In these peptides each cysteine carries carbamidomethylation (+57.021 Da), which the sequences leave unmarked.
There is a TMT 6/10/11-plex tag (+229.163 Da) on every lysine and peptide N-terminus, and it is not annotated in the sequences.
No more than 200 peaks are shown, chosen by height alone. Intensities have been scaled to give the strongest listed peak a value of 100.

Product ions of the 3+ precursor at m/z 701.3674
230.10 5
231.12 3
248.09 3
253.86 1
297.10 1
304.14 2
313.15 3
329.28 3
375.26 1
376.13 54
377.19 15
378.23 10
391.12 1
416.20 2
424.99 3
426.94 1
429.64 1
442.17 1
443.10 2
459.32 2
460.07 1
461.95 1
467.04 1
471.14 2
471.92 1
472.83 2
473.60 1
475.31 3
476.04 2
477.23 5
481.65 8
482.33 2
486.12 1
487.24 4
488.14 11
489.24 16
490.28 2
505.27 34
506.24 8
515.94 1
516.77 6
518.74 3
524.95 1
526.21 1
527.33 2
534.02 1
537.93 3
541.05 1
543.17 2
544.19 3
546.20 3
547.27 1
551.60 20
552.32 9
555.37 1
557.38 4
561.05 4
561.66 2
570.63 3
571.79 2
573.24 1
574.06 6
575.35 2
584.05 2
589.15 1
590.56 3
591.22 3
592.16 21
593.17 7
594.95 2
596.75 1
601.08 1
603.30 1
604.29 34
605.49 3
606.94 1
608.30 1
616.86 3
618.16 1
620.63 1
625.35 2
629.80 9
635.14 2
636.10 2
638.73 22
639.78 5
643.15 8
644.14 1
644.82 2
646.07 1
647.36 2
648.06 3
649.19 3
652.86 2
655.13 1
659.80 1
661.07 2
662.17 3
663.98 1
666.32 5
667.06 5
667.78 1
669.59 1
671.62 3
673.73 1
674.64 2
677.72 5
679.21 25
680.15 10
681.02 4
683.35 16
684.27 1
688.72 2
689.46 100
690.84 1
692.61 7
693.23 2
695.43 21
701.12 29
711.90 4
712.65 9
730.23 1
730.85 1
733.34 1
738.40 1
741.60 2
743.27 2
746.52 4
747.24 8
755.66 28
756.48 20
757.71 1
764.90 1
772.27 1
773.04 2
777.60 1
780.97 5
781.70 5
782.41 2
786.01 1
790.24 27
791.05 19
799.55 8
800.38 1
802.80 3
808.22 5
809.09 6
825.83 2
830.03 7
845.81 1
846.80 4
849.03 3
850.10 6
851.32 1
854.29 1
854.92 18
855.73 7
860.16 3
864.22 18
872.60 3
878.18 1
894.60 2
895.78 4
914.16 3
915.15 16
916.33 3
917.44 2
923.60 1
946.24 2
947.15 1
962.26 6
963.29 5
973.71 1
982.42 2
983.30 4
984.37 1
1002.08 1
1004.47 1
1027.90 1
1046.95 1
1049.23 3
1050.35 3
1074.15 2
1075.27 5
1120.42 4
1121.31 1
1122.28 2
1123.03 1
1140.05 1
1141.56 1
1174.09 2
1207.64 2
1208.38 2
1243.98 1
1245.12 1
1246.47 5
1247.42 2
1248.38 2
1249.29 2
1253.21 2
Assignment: TGSSSSILSASSESSEK
Estimated probability: 99%
Mods: only the fixed ones; Formula: C80[13C]8H150N20[15N]2O36; Monoisotopic mass: 2101.0792 Da; Bond coverage: 9 of 16; Protein match: Adenomatous polyposis coli protein (Apc, Q61315); Species: Mus musculus; Observed mass: 2101.080 Da; Order not shown by the fragments: T1-S5, S6-L8, S9-A10
Fragment ions: y1 at 376.13, y2 at 505.27, y3 at 592.16, y4 at 679.21, y5 at 808.22, y7 at 982.42, b5 at 649.19, b8 at 962.26, b8++ at 481.65, b10 at 1120.42, b11++ at 604.29, b13++ at 712.65, b14++ at 755.66, b16++ at 864.22, y2-NH3 at 488.14, b10-H2O++ at 551.60, b12-H2O++ at 638.73, b16-H2O++ at 854.92, y5-H2O or b15-H2O++ at 790.24, p-H2O+++ at 695.43, y1 M+1 at 377.19, y2 M+1 at 506.24, y3 M+1 at 593.17, y4 M+1 at 680.15, b10 M+1 at 1121.31

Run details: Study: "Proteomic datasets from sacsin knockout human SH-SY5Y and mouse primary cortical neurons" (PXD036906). The specimen is from Mus musculus. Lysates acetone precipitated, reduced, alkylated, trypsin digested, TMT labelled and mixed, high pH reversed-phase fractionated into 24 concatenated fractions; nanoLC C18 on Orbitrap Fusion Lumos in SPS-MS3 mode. enzyme=trypsin. Fragmented using CID. Fragment tolerance: 0.5 m/z.